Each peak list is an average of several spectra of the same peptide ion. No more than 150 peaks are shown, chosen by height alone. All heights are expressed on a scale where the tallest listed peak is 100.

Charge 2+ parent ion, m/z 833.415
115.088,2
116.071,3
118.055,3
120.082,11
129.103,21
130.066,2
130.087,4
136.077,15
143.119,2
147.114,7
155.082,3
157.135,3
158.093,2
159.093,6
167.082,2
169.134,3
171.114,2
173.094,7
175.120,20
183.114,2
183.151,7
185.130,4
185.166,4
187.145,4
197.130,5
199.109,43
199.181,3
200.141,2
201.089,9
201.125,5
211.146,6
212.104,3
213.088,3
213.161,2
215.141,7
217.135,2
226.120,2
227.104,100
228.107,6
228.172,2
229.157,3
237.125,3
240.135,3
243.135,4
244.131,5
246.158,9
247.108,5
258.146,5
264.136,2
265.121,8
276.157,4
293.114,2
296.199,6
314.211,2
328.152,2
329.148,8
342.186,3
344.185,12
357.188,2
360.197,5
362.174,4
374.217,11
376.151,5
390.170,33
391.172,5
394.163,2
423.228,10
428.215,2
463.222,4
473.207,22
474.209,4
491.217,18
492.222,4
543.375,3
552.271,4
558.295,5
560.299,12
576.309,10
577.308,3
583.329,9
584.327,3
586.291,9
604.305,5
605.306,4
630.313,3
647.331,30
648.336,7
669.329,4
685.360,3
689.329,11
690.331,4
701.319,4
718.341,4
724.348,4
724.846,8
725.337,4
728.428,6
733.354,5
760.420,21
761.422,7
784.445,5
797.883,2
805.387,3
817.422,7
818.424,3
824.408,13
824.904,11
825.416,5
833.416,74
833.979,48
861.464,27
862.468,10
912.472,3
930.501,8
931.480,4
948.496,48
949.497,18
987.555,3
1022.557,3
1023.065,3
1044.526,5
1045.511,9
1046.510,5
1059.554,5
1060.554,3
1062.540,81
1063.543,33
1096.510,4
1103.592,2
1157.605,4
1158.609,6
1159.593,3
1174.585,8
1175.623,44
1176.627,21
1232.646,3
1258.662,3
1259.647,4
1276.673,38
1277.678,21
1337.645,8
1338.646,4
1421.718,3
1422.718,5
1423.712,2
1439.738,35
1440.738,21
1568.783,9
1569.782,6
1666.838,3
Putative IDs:
1) PEYTLNSTLSWQAR 99%
Modifications: none; Intensity explained: 71%
Peak identities: 136.08 -> imm Y | 158.09 -> y1-NH3 | 159.09 -> imm W | 175.12 -> y1 | 183.11 -> int(LS-H2O) | 187.15 -> int(TL-CO) | 197.13 -> int(TL-H2O) | 199.11 -> a2 | 201.13 -> int(LS) | 215.14 -> int(TL) | 227.10 -> b2 | 228.11 -> b2 isotope | 237.13 -> int(YT-CO) | 246.16 -> y2 | 247.11 -> int(YT-H2O) | 265.12 -> int(YT) | 293.11 -> int(EY) | 357.19 -> y3-NH3 | 362.17 -> a3 | 374.22 -> y3 | 376.15 -> int(EYT-H2O) | 390.17 -> b3 | 391.17 -> b3 isotope | 394.16 -> int(EYT) | 463.22 -> a4 | 473.21 -> b4-H2O | 474.21 -> b4-H2O isotope | 491.22 -> b4 | 492.22 -> b4 isotope | 560.30 -> y4 | 576.31 -> a5 | 577.31 -> a5 isotope | 586.29 -> b5-H2O | 604.31 -> b5 | 605.31 -> b5 isotope | 647.33 -> y5 | 648.34 -> y5 isotope | 701.32 -> b6-NH3 | 718.34 -> b6 | 760.42 -> y6 | 761.42 -> y6 isotope | 824.41 -> precursor-H2O++ | 824.90 -> precursor-H2O++ isotope | 825.42 -> precursor-H2O++ 2nd isotope | 833.42 -> precursor++ | 861.46 -> y7 | 862.47 -> y7 isotope | 948.50 -> y8 | 949.50 -> y8 isotope | 1044.53 -> y9-H2O | 1045.51 -> y9-NH3 | 1046.51 -> y9-NH3 isotope | 1062.54 -> y9 | 1063.54 -> y9 isotope | 1157.61 -> y10-H2O | 1175.62 -> y10 | 1176.63 -> y10 isotope | 1258.66 -> y11-H2O | 1259.65 -> y11-NH3 | 1276.67 -> y11 | 1277.68 -> y11 isotope | 1421.72 -> y12-H2O | 1422.72 -> y12-NH3 | 1423.71 -> y12-NH3 isotope | 1439.74 -> y12 | 1440.74 -> y12 isotope | 1568.78 -> y13 | 1569.78 -> y13 isotope

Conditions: Species: Escherichia coli. Frag. method: HCD.